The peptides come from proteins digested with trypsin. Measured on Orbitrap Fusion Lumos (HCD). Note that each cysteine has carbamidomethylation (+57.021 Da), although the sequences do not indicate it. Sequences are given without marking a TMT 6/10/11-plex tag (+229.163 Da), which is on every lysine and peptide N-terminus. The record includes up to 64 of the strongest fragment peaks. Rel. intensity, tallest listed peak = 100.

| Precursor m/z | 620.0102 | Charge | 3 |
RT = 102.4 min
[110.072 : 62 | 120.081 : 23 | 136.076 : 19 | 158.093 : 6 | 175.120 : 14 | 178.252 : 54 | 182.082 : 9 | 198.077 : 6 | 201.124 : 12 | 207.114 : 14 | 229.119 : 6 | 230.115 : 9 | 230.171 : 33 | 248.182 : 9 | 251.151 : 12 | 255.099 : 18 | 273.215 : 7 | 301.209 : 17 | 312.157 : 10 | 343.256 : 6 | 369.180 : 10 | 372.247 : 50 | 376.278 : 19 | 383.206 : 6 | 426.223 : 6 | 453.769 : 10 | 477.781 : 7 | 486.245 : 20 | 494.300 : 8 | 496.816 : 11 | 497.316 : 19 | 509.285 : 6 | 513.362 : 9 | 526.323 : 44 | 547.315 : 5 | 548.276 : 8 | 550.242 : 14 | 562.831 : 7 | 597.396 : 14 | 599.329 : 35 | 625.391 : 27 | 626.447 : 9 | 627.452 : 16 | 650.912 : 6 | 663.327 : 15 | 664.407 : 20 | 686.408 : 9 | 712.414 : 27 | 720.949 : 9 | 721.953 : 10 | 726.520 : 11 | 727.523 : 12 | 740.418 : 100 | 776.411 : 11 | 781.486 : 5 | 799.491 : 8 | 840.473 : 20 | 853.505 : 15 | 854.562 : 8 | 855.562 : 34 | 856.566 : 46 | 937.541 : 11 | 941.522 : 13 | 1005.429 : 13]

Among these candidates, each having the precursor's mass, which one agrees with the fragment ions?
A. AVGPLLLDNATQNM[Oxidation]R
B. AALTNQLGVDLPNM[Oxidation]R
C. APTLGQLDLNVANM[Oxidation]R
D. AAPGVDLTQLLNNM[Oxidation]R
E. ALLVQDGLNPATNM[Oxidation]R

D: AAPGVDLTQLLNNM[Oxidation]R. Matching b and y ions: 2 for A, 3 for B, 2 for C, 10 for D and 3 for E.

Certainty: almost certain
Assignments:
175.120	y1 +R
550.242	y4 +NNM[Oxidation]
663.327	y5 +L
776.411	y6 +L
301.209	b1 +A
372.247	b2 +A
526.323	b4 +PG
625.391	b5 +V
740.418	b6 +D
853.505	b7 +L
158.093	y1-NH3
486.245	y4-CH4SO
599.329	y5-CH4SO
712.414	y6-CH4SO
840.473	y7-CH4SO
941.522	y8-CH4SO
273.215	a1
597.396	a5
369.180	PGVD internal
230.171	tag ion